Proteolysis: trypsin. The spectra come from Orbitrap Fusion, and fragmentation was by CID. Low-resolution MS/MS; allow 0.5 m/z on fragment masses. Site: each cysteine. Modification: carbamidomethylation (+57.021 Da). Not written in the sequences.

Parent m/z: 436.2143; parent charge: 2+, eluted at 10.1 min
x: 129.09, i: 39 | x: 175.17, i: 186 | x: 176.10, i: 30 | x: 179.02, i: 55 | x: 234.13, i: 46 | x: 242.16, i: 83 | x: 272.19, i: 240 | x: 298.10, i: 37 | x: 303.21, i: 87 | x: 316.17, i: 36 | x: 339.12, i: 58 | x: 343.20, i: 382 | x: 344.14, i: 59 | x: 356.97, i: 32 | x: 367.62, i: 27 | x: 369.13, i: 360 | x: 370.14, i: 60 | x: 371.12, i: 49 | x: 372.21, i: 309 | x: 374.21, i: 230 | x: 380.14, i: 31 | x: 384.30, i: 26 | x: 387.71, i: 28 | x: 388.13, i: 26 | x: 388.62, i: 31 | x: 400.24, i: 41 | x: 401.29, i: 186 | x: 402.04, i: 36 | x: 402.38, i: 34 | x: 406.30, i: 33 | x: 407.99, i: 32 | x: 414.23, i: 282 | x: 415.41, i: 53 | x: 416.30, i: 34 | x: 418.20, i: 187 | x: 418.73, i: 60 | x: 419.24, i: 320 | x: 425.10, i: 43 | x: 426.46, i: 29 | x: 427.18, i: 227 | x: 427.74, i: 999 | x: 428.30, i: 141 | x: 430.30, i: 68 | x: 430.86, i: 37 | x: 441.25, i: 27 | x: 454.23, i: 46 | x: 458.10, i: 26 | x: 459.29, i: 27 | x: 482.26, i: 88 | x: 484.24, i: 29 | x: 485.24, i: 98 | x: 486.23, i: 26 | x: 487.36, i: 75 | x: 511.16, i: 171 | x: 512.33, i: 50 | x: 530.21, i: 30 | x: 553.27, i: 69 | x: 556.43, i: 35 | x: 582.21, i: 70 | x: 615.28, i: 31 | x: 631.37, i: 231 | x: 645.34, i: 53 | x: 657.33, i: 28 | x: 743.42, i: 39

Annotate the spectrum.
175.17 y(1)+ +R; 272.19 y(2)+ +P; 343.20 y(3)+ +A; 414.23 y(4)+ +A; 485.24 y(5)+ +A; 316.17 b(3)+ +EGE; 458.10 b(5)+ +AA; 298.10 b(3)-H2O+; 369.13 b(4)-H2O+; 511.16 b(6)-H2O+; 582.21 b(7)-H2O+; 427.18 prec-H2O++; 370.14 b(4)-H2O+ isotope; 415.41 y(4)+ isotope; 486.23 y(5)+ isotope; 512.33 b(6)-H2O+ isotope

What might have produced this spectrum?
EGEAAAAPR
Chance of being right: 99%

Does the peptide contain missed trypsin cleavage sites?
There are none.

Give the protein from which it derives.
Activator of Hsp90 ATPase AHSA1-like N-terminal domain-containing protein (AB1Y20_022376, A0AB34JG06), residues 171 to 179.

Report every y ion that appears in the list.
y1, y2, y3, y4 and y5.